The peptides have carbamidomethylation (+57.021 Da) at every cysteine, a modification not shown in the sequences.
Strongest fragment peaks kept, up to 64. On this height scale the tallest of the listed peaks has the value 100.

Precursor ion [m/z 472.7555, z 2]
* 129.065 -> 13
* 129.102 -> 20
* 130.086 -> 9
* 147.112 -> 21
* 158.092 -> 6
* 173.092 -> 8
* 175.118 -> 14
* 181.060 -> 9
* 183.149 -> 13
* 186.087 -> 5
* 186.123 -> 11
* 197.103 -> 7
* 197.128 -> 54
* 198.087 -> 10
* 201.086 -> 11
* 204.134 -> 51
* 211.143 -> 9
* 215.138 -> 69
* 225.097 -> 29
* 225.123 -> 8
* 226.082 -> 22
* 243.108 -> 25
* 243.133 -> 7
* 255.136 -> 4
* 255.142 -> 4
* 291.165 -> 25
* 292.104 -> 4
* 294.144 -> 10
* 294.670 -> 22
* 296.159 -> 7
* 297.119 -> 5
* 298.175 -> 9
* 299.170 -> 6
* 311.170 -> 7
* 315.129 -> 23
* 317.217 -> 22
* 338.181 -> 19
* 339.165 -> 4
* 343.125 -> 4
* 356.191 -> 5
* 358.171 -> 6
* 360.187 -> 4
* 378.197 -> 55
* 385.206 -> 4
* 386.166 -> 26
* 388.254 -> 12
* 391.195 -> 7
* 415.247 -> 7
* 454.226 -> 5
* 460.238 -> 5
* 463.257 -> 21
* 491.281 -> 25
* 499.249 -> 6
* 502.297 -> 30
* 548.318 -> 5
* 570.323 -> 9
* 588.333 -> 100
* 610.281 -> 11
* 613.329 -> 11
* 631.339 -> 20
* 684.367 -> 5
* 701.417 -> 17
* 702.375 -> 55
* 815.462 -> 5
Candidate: QNLPLSSGK isolated at M+1
Certainty: 0.90
Modified residues: none
Formula: C40H70N12O14
Theoretical neutral mass: 942.5134 Da
Bond coverage: 8 of 8
Protein: 3-mercaptopyruvate sulfurtransferase (MPST, P25325)
Assigned peaks:
y1-18 129.102
y1-17 130.086
y1 147.112
internal-LP-28 183.149
y2-18 186.123
y2 204.134
internal-LP 211.143
b2-18 225.097
b2-17 226.082
b2 243.108
y3 291.165
y6(2+) 294.670
internal-PLS 298.175
b3-18 338.181
b3-17 339.165
b3 356.191
y4-18 360.187
y4 378.197
internal-PLSS 385.206
parent-18(2+) 463.257
y5 491.281
b5-18 548.318
y6-18 570.323
y6 588.333
y7 701.417
y8 815.462

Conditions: The sample under study is from Homo sapiens. Experimental condition: clinical group: histologically normal; time: adult; material: testis; extract: SDS-PAGE gel protein fractionation; method: gel fractionation, LTQ Orbitrap Elite; fraction: 17. The proteins had been digested by trypsin. The data were collected using HCD fragmentation.